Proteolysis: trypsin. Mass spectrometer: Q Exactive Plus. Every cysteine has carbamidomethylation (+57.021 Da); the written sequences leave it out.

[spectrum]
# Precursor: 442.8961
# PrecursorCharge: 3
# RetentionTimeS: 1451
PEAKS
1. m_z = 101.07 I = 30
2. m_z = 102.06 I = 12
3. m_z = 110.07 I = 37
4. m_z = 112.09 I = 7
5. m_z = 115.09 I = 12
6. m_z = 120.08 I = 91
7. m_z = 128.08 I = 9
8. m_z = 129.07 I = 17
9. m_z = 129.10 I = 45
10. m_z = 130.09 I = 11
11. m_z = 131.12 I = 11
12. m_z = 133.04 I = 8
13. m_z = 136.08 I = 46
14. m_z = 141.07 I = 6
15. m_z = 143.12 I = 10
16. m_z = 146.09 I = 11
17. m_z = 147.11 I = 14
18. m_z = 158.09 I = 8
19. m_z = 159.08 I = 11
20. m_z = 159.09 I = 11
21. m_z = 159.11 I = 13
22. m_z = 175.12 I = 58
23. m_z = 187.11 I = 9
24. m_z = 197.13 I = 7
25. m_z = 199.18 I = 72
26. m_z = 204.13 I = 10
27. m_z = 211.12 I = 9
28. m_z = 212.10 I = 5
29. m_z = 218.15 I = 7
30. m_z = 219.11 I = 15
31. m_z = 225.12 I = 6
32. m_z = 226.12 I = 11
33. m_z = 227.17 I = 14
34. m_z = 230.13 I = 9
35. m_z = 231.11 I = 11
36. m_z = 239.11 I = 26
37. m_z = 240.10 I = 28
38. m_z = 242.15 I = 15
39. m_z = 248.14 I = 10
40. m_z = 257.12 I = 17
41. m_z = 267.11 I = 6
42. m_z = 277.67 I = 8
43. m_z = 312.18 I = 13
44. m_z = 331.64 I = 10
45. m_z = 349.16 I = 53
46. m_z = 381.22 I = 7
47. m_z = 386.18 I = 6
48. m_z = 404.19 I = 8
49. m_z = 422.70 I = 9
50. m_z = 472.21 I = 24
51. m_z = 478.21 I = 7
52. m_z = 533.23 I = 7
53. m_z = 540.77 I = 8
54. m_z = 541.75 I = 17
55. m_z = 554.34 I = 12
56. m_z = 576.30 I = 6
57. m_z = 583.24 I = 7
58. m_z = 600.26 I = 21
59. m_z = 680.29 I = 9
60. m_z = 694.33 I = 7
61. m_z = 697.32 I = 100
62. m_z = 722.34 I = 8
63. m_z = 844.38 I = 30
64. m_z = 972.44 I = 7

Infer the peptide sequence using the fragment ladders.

The neutral mass of the precursor (m/z 442.8961, 3+) is 1325.666 Da.

y ladder (C-terminus first), start = water + proton (19.018):
y1 175.12: +156.10 = R
y2 312.18: +137.06 = H
y3 472.21: +160.03 = C(+57.02)
y4 600.26: +128.05 = Q
y5 697.32: +97.06 = P
y6 844.38: +147.06 = F
y7 972.44: +128.06 = Q
From the final y ion to the whole peptide (MH+): 354.23 = a gap (residues unknown)

Result: {354.23}QFPQCHR, incomplete where a mass is shown.

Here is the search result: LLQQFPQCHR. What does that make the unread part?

354.23 Da is LLQ, whose residues add up to 354.227.
Whole peptide: calculated 1325.666 Da, measured 1325.666.

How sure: very high, 99%
What each peak is:
y1	175.12
y2	312.18
y3	472.21
y4	600.26
y5	697.32
y5 2+	349.16
y6	844.38
y6 2+	422.70
y7	972.44
b2	227.17
y1-NH3	158.09
y4-NH3	583.24
y5-NH3	680.29
y7-NH3 2+	478.21
a2	199.18
internal PQ	226.12
internal LQ	242.15
internal QQ	257.12
internal QQF	404.19
imm Q	101.07
imm H	110.07
imm R-NH3	112.09
imm F	120.08
imm C(cam)	133.04